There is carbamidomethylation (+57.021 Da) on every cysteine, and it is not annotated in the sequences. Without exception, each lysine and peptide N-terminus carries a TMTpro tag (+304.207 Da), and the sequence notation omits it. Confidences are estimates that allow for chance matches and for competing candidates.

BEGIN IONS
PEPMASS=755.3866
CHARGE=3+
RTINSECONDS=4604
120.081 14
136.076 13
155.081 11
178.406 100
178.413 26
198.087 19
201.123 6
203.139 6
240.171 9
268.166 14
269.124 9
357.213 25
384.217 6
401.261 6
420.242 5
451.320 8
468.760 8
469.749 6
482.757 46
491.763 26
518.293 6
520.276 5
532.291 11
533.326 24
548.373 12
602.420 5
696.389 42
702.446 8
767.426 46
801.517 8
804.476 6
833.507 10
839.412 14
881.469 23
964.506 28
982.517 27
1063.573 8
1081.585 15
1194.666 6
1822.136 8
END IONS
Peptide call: DLYANTVLSGGTTM[Oxidation]YPGIA, 99%
Error: +0.6 ppm
Termini: one end was not made by the enzyme
Order not shown by the fragments: S9-M14, P16-G17, I18-A19
Peaks accounted for:
- b4, 767.426
- b3, 696.389
- b6-H2O, 964.506
- b6, 982.517
- y4, 357.213
- b2, 533.326
- b5, 881.469
- b7, 1081.585
- PGI internal, 268.166
- Y immonium, 136.076
- PG internal, 155.081
- b7-H2O, 1063.573
- b8, 1194.666
- TV internal, 201.123
- y2, 203.139
- b1, 420.242
- y5, 520.276

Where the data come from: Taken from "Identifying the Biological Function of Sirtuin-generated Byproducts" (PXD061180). The sample is from Homo sapiens. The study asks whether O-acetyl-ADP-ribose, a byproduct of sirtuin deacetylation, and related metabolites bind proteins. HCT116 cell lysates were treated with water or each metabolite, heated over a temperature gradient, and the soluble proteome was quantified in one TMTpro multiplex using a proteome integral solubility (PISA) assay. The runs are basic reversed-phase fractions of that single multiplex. The sample: strain: HCT116; material: cell lysate; extract: soluble fraction after 48-58 °C heat gradient; multiplexed treatments: water control, O-acetyl-ADP-ribose, ADP-ribose, nicotinamide, NAD, AMP (1 mM each). Digestion enzyme: trypsin. Fragment spectra were generated by HCD and measured on Orbitrap Fusion Lumos.